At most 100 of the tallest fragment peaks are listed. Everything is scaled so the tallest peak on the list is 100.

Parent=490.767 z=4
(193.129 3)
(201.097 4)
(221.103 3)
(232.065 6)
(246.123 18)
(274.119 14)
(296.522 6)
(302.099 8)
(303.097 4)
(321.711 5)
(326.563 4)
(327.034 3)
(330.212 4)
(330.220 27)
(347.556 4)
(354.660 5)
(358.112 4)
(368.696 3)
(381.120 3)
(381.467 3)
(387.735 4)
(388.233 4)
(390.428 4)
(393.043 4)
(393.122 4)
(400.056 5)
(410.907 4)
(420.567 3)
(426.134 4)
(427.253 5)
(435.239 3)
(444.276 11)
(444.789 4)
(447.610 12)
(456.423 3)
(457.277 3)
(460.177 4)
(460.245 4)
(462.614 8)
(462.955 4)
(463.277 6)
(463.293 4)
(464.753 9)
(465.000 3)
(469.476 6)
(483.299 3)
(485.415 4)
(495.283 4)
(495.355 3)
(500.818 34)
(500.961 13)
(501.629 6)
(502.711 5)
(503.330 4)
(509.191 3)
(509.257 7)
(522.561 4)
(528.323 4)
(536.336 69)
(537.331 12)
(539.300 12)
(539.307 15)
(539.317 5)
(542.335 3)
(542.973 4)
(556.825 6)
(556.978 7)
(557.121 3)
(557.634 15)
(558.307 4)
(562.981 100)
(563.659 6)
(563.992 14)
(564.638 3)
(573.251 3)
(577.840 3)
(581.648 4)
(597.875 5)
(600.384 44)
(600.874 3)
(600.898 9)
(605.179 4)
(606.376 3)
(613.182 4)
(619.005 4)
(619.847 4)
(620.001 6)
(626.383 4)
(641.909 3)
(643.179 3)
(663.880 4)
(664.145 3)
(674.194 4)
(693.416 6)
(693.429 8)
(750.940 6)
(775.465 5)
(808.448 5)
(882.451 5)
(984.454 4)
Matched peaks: [(562.981, "y14³⁺"), (536.336, "y9²⁺"), (600.384, "y10²⁺"), (500.818, "y8²⁺"), (330.220, "y5²⁺"), (246.123, "a2"), (274.119, "b2"), (500.961, "y12³⁺"), (539.300, "y13³⁺"), (444.276, "y7²⁺"), (462.614, "y11³⁺"), (693.429, "y11²⁺"), (302.099, "internal-ADD"), (296.522, "y7³⁺"), (750.940, "y12²⁺"), (321.711, "y5-NH3²⁺"), (808.448, "y13²⁺"), (460.177, "b4"), (388.233, "y6²⁺ isotope"), (387.735, "y6²⁺")]
Candidate peptides:
* SWADDWKAILDSKRLR 99%
Elemental formula: C88H138N26O25
Monoisotopic mass: 1959.0326 Da
Bonds covered: 10 of 15
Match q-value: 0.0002
From protein: 5'(3')-deoxyribonucleotidase, mitochondrial (Nt5m, Q8VCE6)
Protein positions: 205-220
Order not fixed by the main ion series: S1-W2, S12-R16

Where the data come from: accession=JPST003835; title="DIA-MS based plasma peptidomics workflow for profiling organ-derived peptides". Taxonomy: Mus musculus. Sample details: material: cerebellum; extract: endogenous peptide extract. The peptides under study were measured in the absence of a protease digestion step. These spectra were measured on timsTOF HT.